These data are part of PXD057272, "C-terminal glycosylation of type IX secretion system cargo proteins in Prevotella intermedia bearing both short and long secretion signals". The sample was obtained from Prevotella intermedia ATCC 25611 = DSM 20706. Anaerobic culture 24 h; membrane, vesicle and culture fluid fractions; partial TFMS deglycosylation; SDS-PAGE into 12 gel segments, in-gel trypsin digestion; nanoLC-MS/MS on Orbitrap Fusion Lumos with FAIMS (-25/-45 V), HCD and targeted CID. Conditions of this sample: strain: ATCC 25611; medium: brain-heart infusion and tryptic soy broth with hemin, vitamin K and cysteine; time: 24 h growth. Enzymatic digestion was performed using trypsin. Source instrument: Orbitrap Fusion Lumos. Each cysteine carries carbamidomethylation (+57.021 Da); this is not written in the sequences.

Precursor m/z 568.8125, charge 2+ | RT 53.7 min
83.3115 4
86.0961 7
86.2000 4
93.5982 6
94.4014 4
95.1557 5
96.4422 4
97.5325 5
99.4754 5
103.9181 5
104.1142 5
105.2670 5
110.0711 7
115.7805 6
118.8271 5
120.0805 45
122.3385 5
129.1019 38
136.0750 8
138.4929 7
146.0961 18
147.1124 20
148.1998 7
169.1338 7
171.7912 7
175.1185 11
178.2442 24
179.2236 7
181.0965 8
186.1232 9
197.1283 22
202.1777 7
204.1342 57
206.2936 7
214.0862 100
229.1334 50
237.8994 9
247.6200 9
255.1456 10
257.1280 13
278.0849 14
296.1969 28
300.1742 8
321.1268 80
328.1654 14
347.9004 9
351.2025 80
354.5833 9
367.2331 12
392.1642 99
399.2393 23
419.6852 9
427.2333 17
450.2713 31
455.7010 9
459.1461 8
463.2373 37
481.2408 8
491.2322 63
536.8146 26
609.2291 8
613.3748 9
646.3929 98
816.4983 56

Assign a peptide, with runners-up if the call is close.
[+26.0157]-FM[+15.9949]AVPVVFGK (90%)

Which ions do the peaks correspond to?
{"120.0805": "F immonium", "129.1019": "y1-H2O+", "146.0961": "a1+", "147.1124": "y1+", "169.1338": "int VP-CO", "186.1232": "y2-H2O+", "197.1283": "int VP", "204.1342": "y2+", "257.1280": "b2-CH4SO+", "296.1969": "int VPV", "321.1268": "b2+", "328.1654": "b3-CH4SO+", "351.2025": "y3+", "367.2331": "int AVPV", "392.1642": "b3+", "427.2333": "b4-CH4SO+", "450.2713": "y4+", "463.2373": "a4+", "491.2322": "b4+", "536.8146": "precursor-CH4SO++", "646.3929": "y6+", "816.4983": "y8+"}

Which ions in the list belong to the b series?
b2, b3 and b4.

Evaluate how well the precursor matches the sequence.
m/z calculated: 568.8123. Resulting error: +0.4 ppm.